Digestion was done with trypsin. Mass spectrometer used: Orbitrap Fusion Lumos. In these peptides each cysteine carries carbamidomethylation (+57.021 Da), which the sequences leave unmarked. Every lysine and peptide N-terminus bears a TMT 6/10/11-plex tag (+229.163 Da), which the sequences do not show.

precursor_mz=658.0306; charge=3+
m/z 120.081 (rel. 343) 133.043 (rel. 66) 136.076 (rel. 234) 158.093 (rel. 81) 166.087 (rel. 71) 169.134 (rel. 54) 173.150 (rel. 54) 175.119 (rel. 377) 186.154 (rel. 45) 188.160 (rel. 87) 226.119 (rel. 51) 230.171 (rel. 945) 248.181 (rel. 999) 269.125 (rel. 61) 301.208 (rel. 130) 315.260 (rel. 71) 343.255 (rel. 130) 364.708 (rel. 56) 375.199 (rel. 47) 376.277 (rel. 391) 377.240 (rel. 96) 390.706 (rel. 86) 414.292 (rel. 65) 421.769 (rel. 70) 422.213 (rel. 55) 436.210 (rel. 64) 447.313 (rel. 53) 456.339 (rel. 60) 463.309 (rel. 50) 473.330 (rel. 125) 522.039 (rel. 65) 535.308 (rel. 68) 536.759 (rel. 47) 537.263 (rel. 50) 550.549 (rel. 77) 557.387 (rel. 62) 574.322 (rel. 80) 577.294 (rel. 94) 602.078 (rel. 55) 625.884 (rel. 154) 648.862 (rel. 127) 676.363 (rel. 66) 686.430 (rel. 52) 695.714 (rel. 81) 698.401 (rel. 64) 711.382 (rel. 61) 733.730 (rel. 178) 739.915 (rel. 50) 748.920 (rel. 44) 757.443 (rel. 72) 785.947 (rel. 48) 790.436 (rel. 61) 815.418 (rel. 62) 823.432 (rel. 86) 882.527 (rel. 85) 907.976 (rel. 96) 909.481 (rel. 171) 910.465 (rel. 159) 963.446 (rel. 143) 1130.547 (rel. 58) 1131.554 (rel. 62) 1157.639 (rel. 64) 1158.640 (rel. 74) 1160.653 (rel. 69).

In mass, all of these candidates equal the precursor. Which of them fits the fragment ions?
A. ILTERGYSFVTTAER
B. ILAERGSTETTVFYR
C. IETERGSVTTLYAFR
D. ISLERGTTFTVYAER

Option A. Matched b and y ions: 17 for A, 4 for B, 4 for C and 4 for D.

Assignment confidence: high
Fragment matches: {"imm. F": 120.081, "imm. Y": 136.076, "y1-NH3": 158.093, "y1": 175.119, "tag ion": 230.171, "a1": 315.260, "b1": 343.255, "y3": 375.199, "b5(2+)": 421.769, "b2": 456.339, "y9(2+)": 537.263, "b3": 557.387, "y5": 577.294, "b9(2+)": 648.862, "y6": 676.363, "b4": 686.430, "b10(2+)": 698.401, "b11-H2O(2+)": 739.915, "b11(2+)": 748.920, "b12-H2O(2+)": 790.436, "y14(2+)": 815.418, "y7": 823.432, "b6-NH3": 882.527, "y8": 910.465, "y10": 1130.547, "y10+i": 1131.554}